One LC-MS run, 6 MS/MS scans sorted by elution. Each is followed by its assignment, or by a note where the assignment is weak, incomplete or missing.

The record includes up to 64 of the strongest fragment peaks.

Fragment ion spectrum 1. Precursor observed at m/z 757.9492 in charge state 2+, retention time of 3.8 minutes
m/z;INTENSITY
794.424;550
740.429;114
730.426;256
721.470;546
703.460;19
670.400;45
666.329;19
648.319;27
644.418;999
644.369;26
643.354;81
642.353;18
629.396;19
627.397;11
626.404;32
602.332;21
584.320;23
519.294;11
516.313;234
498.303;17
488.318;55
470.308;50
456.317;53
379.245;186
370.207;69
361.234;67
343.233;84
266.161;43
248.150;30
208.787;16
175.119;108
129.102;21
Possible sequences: no peptide assigned

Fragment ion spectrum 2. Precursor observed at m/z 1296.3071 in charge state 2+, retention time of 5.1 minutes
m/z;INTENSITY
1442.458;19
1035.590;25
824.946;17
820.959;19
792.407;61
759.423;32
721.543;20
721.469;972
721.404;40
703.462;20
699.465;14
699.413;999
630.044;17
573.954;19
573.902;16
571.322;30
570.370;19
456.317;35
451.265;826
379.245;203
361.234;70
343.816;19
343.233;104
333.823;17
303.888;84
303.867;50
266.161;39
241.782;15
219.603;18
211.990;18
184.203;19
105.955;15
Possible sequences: not identified

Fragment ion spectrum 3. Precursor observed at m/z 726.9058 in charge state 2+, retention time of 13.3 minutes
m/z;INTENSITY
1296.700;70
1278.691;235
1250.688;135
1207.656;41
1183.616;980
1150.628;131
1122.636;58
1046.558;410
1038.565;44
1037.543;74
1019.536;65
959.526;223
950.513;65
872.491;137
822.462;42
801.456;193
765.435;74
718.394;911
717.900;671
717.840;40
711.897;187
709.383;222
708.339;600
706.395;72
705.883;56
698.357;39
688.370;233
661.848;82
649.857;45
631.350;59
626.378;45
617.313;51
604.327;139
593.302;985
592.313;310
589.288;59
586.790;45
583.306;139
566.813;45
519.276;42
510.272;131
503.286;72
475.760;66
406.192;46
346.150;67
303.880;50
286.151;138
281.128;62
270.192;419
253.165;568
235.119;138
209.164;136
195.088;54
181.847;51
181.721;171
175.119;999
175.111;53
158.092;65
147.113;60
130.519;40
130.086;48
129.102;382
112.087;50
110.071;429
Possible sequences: {"LRHSSALGGASLGAR": "99%"}
Modifications: none; Calculated monoisotopic mass: 1451.7957 Da; Matched intensity: 68%; Bond coverage: 12 of 14; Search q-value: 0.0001
Labelled peaks: 110.07 [immonium H], 112.09 [immonium R-NH3], 158.09 [y1-NH3+], 175.12 [y1+], 253.17 [b2-NH3+], 270.19 [b2+], 286.15 [y3-NH3+], 475.76 [b10++], 503.29 [y5+], 510.27 [b11-H2O++], 519.28 [b11++], 566.81 [b12-H2O++], 583.31 [y13-H2O++], 592.31 [y13++], 604.33 [b13++], 631.35 [y7+], 661.85 [y14-NH3++], 688.37 [y8+], 717.90 [parent-H2O++], 718.39 [parent-NH3++], 765.44 [b7+], 801.46 [y9+], 822.46 [b8+], 872.49 [y10+], 950.51 [b10+], 959.53 [y11+], 1019.54 [b11-H2O+], 1037.54 [b11+], 1046.56 [y12+], 1122.64 [a12+], 1150.63 [b12+], 1183.62 [y13+], 1207.66 [b13+], 1250.69 [a14+], 1278.69 [b14+]

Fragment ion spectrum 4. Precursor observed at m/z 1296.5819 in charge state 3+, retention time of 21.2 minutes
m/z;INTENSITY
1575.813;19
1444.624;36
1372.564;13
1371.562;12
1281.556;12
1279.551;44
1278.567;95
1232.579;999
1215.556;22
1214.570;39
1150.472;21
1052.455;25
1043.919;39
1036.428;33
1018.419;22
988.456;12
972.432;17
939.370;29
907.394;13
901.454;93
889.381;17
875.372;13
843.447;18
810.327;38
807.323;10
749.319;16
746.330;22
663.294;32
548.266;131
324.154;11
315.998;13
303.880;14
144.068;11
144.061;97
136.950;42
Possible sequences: unknown

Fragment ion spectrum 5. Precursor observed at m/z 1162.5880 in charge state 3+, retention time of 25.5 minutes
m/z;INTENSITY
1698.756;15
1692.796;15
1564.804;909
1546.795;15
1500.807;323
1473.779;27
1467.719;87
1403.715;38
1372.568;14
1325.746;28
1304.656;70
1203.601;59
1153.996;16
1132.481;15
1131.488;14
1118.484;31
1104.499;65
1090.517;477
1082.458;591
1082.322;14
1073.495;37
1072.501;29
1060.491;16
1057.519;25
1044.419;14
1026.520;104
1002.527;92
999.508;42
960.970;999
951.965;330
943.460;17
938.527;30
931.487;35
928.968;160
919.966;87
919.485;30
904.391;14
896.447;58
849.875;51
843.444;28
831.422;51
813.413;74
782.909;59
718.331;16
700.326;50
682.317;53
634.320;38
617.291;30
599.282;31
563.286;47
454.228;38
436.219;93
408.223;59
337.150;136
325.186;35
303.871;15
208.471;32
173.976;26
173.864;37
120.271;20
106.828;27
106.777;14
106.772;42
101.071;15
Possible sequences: not identified

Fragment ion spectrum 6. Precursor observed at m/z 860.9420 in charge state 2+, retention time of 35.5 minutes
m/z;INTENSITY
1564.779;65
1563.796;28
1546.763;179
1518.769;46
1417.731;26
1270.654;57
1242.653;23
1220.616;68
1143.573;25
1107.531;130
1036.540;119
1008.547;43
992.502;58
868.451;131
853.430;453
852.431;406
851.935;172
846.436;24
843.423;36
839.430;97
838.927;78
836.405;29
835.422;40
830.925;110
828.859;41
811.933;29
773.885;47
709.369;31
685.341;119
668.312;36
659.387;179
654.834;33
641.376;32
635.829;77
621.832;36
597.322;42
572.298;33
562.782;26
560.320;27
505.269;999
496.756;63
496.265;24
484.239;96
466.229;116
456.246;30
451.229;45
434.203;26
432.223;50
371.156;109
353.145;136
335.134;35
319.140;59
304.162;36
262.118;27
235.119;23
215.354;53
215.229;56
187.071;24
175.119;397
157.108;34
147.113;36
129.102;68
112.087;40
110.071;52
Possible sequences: {"[-17.0265]-QASTLIDRPAPHFER": "99%"}
Modifications: cyclisation to pyroglutamate on the N-terminus; Calculated monoisotopic mass: 1719.8693 Da; Matched intensity: 78%; Bond coverage: 9 of 14; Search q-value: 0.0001
Labelled peaks: 110.07 [immonium H], 112.09 [immonium R-NH3], 157.11 [y1-H2O+], 175.12 [y1+], 235.12 [internal PH], 304.16 [y2+], 353.15 [b4-H2O+], 371.16 [b4+], 434.20 [y3-NH3+], 451.23 [y3+], 456.25 [a5+], 466.23 [b5-H2O+], 484.24 [b5+], 496.27 [y8-H2O++], 496.76 [y8-NH3++], 505.27 [y8++], 562.78 [y9++], 597.32 [b6+], 635.83 [b12++], 668.31 [y5-NH3+], 685.34 [y5+], 709.37 [b13++], 773.89 [b14++], 835.42 [y7-H2O+], 836.41 [y7-NH3+], 851.94 [parent-H2O++], 852.43 [parent-NH3++], 853.43 [y7+], 868.45 [b8+], 992.50 [y8-NH3+], 1008.55 [a10+], 1036.54 [b10+], 1107.53 [y9-NH3+], 1220.62 [y10-NH3+], 1242.65 [a12+], 1270.65 [b12+], 1417.73 [b13+], 1518.77 [a14+], 1546.76 [b14+]

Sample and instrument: The sample was prepared from Homo sapiens. Deep label-free proteomics of cardiac biopsies taken during mitral valve surgery from patients with mitral valve regurgitation and dilated left atrium but no atrial fibrillation, comparing right atrium, left atrium and left ventricle. These runs cover only right atrial biopsies from three individuals, each pre-fractionated into 12 high-pH fractions. Sample details: material: right atrium biopsy; clinical group: mitral valve regurgitation; fraction: 10. Protease for the digest: trypsin. Tandem mass spectra were obtained on Q Exactive by means of HCD fragmentation.